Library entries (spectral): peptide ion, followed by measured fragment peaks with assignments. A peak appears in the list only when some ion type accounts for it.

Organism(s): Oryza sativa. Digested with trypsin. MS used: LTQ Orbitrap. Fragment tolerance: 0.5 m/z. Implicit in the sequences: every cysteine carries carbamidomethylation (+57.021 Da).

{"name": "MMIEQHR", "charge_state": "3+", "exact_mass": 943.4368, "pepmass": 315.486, "mass": [235.14, 263.03, 341.83, 407.35, 440.31, 569.36], "rel": [8, 7, 61, 100, 3, 5], "annotation": ["a2+", "b2+", "y5++", "y6++", "y3+", "y4+"]}
Confidence: confident